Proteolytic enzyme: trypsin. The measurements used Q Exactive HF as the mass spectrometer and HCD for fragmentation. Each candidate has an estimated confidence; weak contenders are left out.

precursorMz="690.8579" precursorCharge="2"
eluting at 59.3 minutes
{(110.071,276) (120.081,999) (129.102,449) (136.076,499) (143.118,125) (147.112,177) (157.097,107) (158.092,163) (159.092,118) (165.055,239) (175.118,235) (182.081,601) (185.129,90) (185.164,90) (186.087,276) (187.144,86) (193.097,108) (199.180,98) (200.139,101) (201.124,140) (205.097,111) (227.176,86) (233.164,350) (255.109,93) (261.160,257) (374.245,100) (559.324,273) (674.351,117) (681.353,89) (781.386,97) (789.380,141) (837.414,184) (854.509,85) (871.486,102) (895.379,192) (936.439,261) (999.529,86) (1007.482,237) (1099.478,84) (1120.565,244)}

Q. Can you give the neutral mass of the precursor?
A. Computed: 1379.701 Da. Method: (m/z − 1.00728) × 2.

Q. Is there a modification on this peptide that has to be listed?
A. No, none to report.

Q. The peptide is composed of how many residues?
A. It contains 12 residues.

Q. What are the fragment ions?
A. 175.118 y1 +R; 559.324 y5; 674.351 y6 +D; 789.380 y7 +D; 936.439 y8 +F; 1007.482 y9 +A; 1120.565 y10 +L; 261.160 b2 +FI; 374.245 b3 +L; 158.092 y1-NH3; 233.164 a2; 185.129 int. LA; 199.180 int. IL-CO; 201.124 int. TV; 227.176 int. IL; 120.081 F immonium

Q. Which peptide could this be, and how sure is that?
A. FILAFDDPTVSR 90%